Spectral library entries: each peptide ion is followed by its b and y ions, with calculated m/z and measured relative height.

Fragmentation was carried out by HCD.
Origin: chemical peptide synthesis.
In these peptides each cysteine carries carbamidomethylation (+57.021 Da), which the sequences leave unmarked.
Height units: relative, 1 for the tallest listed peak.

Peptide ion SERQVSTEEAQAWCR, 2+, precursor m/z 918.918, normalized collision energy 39
Masse 175.119, Int. 0.785 [y1]
Masse 217.082, Int. 0.541 [b2]
Masse 335.150, Int. 0.273 [y2]
Masse 373.183, Int. 1.000 [b3]
Masse 459.220, Int. 0.137 [b8 2+]
Masse 501.242, Int. 0.196 [b4]
Masse 521.229, Int. 0.265 [y3]
Masse 523.741, Int. 0.094 [b9 2+]
Masse 559.260, Int. 0.052 [b10 2+]
Masse 592.266, Int. 0.289 [y4]
Masse 600.310, Int. 0.211 [b5]
Masse 658.807, Int. 0.043 [b12 2+]
Masse 687.342, Int. 0.122 [b6]
Masse 720.325, Int. 0.176 [y5]
Masse 788.390, Int. 0.101 [b7]
Masse 791.362, Int. 0.603 [y6]
Masse 810.881, Int. 0.453 [y13 2+]
Masse 917.432, Int. 0.443 [b8]
Masse 920.404, Int. 0.445 [y7]
Masse 1046.475, Int. 0.444 [b9]
Masse 1049.447, Int. 0.320 [y8]
Masse 1117.512, Int. 0.300 [b10]
Masse 1150.495, Int. 0.322 [y9]
Masse 1237.527, Int. 0.985 [y10]
Masse 1245.571, Int. 0.332 [b11]
Masse 1316.608, Int. 0.258 [b12]
Masse 1336.595, Int. 0.441 [y11]
Masse 1464.654, Int. 0.276 [y12]

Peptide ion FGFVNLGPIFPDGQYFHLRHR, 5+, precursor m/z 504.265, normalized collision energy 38
Masse 175.119, Int. 0.566 [y1]
Masse 205.097, Int. 0.185 [b2]
Masse 312.178, Int. 0.195 [y2]
Masse 352.166, Int. 0.322 [b3]
Masse 359.715, Int. 0.083 [y5 2+]
Masse 433.249, Int. 0.298 [y6 2+]
Masse 451.234, Int. 0.153 [b4]
Masse 475.909, Int. 0.278 [y11 3+]
Masse 514.780, Int. 0.316 [y7 2+]
Masse 565.277, Int. 0.345 [b5]
Masse 578.810, Int. 0.124 [y8 2+]
Masse 607.320, Int. 1.000 [y9 2+]
Masse 664.834, Int. 0.373 [y10 2+]
Masse 713.360, Int. 0.959 [y11 2+]
Masse 786.895, Int. 0.469 [y12 2+]
Masse 843.437, Int. 0.156 [y13 2+]

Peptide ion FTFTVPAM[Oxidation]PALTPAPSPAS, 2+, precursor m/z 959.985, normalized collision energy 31
Masse 249.123, Int. 0.943 [b2]
Masse 274.140, Int. 1.000 [y3]
Masse 396.192, Int. 0.166 [b3]
Masse 458.225, Int. 0.187 [y5]
Masse 497.239, Int. 0.431 [b4]
Masse 626.314, Int. 0.613 [y7]
Masse 727.362, Int. 0.235 [y8]
Masse 1008.536, Int. 0.282 [y11]
Masse 1323.661, Int. 0.352 [y14]

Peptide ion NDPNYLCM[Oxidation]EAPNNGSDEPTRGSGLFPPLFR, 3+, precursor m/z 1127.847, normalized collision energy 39
Masse 175.119, Int. 0.686 [y1]
Masse 230.077, Int. 0.140 [b2]
Masse 322.187, Int. 0.150 [y2]
Masse 327.130, Int. 0.185 [b3]
Masse 435.271, Int. 0.055 [y3]
Masse 441.173, Int. 0.105 [b4]
Masse 532.324, Int. 0.095 [y4]
Masse 604.236, Int. 0.151 [b5]
Masse 623.856, Int. 0.058 [y11 2+]
Masse 629.377, Int. 0.696 [y5]
Masse 717.320, Int. 0.065 [b6]
Masse 722.907, Int. 0.661 [y13 2+]
Masse 776.445, Int. 0.162 [y6]
Masse 787.428, Int. 1.000 [y14 2+]
Masse 844.941, Int. 0.059 [y15 2+]
Masse 916.968, Int. 0.108 [y17 2+]
Masse 946.551, Int. 0.111 [y8]
Masse 973.990, Int. 0.077 [y18 2+]
Masse 1031.011, Int. 0.061 [y19 2+]
Masse 1079.537, Int. 0.689 [y20 2+]
Masse 1090.604, Int. 0.288 [y10]
Masse 1115.056, Int. 0.469 [y21 2+]
Masse 1179.577, Int. 0.128 [y22 2+]